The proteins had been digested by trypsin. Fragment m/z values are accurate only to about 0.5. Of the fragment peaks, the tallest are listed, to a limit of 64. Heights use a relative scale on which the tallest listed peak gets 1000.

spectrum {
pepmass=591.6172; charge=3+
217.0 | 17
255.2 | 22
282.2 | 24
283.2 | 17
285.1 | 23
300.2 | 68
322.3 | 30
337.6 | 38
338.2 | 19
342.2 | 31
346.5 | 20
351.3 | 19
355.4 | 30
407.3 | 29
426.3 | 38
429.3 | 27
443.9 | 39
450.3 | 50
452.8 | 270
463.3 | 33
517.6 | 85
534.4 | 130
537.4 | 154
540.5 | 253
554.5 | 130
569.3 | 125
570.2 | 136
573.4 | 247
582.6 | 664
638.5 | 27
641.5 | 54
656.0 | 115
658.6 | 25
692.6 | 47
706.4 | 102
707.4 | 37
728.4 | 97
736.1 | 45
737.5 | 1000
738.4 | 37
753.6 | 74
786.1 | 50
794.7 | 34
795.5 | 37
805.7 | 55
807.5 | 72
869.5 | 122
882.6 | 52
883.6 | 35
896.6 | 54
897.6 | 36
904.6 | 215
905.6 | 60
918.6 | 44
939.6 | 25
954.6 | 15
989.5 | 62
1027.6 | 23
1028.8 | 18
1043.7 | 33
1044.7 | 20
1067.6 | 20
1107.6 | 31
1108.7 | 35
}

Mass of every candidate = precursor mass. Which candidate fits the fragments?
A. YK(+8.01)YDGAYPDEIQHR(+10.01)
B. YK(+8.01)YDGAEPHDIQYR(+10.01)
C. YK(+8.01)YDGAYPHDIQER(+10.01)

A, peptide YK(+8.01)YDGAYPDEIQHR(+10.01).

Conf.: 99%
Peak identities: [(322.3, "y2"), (450.3, "y3"), (692.6, "y5"), (807.5, "y6"), (904.6, "y7"), (452.8, "y7^2+"), (1067.6, "y8"), (534.4, "y8^2+"), (570.2, "y9^2+"), (656.0, "y11^2+"), (737.5, "y12^2+"), (805.7, "y13^2+"), (537.4, "y13^3+"), (300.2, "b2"), (463.3, "b3"), (706.4, "b6"), (869.5, "b7"), (728.4, "y12-H2O^2+"), (707.4, "b6 M+1"), (905.6, "y7 M+1")]